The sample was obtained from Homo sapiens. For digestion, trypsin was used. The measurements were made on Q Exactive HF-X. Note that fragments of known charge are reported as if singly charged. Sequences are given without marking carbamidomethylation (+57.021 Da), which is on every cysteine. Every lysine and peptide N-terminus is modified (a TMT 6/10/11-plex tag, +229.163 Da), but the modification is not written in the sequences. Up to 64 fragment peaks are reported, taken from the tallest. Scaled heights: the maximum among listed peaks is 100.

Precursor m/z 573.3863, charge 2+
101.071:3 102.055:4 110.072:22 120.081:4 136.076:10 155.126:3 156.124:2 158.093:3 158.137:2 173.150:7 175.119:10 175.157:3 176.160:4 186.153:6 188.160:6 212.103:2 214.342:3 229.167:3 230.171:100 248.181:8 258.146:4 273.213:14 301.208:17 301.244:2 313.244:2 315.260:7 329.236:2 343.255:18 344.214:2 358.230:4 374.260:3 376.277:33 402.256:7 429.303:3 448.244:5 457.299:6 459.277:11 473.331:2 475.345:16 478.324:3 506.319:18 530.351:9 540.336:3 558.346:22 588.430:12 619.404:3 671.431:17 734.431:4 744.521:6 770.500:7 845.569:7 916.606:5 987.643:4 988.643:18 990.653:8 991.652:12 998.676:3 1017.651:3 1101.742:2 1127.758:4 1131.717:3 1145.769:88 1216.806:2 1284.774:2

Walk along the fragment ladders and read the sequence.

The precursor has m/z 573.3863 and charge 2+, which gives a neutral mass of 1144.758 Da.

From the C-terminus, the y series, with water plus one proton (19.018) as its origin:
y1 376.277: +357.259 = K(+229.16)
y2 475.345: +99.068 = V
y3 588.430: +113.085 = L/I
y ion 744.521: +156.091 = perhaps R, or G + V (order unknown)
y ion 845.569: +101.048 = T
From: last y ion; to: whole peptide (MH+); difference: 300.20 = A with the terminal +229.16

b ladder as read from the N-terminus, with a proton (1.007) as the base:
b1 301.208: +300.201 = A with the terminal +229.16
b2 402.256: +101.048 = T
b3 459.277: +57.021 = G
b4 558.346: +99.069 = V
b5 671.431: +113.085 = L/I
b6 770.500: +99.069 = V
From the last b ion to the whole peptide (MH+ - H2O): 357.25 = K(+229.16)

The spectrum is assigned to ATGVIVK, calculated mass 1144.759 Da. The mass differences alone cannot distinguish L from I.

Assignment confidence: 98%
Fragment ions: y1 = 376.277, y2 = 475.345, y3 = 588.430, y5 = 744.521, y6 = 845.569, b1 = 301.208, b2 = 402.256, b3 = 459.277, b4 = 558.346, b5 = 671.431, b6 = 770.500, b4-H2O = 540.336, a1 = 273.213, a2 = 374.260, a4 = 530.351, prec = 1145.769, internal TGV = 258.146, intact tag = 230.171